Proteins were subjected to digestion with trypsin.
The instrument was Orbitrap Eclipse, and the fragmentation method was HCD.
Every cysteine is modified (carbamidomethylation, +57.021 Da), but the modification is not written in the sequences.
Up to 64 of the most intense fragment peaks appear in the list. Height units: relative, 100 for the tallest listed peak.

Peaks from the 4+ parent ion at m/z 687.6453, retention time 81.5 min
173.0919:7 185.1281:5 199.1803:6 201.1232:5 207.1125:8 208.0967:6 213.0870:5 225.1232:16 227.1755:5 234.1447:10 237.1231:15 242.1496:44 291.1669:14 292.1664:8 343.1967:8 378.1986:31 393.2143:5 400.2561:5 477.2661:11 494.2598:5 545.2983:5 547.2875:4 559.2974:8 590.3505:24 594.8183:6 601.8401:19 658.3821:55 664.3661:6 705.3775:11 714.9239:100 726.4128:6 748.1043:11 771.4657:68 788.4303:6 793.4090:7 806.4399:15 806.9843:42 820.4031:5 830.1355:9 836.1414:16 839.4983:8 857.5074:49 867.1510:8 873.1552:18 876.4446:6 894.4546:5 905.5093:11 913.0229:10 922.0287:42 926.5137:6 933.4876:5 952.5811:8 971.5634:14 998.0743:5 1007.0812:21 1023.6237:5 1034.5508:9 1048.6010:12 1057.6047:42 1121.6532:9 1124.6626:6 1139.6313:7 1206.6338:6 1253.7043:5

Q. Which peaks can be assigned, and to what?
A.
internal TA	173.0919
internal AI	185.1281
internal IL-CO	199.1803
b2-NH3+	225.1232
internal IL	227.1755
y2+	234.1447
b2+	242.1496
y3+	291.1669
internal YK	292.1664
b3+	343.1967
y4+	378.1986
internal TYK	393.2143
internal KTAV	400.2561
y5+	477.2661
internal TYKT	494.2598
y10++	545.2983
b10-H2O++	559.2974
y6+	590.3505
b11-H2O++	594.8183
y11++	601.8401
y12++	658.3821
y7+	705.3775
y13++	714.9239
y21+++	748.1043
y14++	771.4657
b7-H2O+	788.4303
b7+	806.4399
y15++	806.9843
y8+	820.4031
y23+++	836.1414
y16++	857.5074
b8+	905.5093
y17-H2O++	913.0229
y17++	922.0287
y9+	933.4876
y18++	971.5634
y19-H2O++	998.0743
y19++	1007.0812
b9+	1034.5508
y20-H2O++	1048.6010
y20++	1057.6047
y21++	1121.6532
b11+	1206.6338
y23++	1253.7043

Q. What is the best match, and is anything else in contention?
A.
1. LQTYKTAVETAILLLRIDDIVSGSK (prob. 0.99)

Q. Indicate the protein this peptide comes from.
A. T-complex protein 1 subunit gamma (CCT3, P48605), residues 502 to 526.

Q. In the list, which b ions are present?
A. b2, b3, b7, b8, b9 and b11.